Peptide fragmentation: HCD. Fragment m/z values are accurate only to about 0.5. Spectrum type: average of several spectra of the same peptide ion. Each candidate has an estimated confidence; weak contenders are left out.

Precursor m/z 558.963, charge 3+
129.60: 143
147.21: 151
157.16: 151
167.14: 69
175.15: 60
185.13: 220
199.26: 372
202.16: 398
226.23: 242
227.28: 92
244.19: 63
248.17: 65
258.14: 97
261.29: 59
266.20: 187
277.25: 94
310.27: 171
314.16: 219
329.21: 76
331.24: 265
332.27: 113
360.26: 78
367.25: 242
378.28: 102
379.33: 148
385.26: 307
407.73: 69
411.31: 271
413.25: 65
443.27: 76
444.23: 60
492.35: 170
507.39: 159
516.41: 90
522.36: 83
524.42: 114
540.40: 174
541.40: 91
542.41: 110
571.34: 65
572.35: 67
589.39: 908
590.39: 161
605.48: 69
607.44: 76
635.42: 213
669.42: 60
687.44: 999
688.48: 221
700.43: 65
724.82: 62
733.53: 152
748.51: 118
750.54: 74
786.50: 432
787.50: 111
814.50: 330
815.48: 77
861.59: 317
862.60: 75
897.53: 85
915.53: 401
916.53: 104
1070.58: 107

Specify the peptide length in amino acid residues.
The peptide is 16 residues long.

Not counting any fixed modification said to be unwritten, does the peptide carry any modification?
Yes, as follows: carbamidomethylation on C13.

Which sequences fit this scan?
IIGAHLGAQPQPC[Carbamidomethyl]ANK, probability 0.99

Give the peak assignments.
147.21 is y1, 199.26 is a2, 244.19 is y2-NH3, 261.29 is y2, 266.20 is b3-H2O, 332.27 is y3, 367.25 is b8++, 407.73 is y7++, 492.35 is y4 or b5, 507.39 is y9++, 571.34 is y5-H2O, 572.35 is y5-NH3, 589.39 is y5, 590.39 is y5 13C, 605.48 is b6, 700.43 is y6-NH3, 724.82 is y14++, 733.53 is b8, 814.50 is y7, 815.48 is y7 13C, 861.59 is b9, 862.60 is b9 13C, 1070.58 is y10

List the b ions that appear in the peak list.
b6, b8 and b9.

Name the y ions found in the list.
y1, y2, y3, y5, y7, y9, y10 and y14.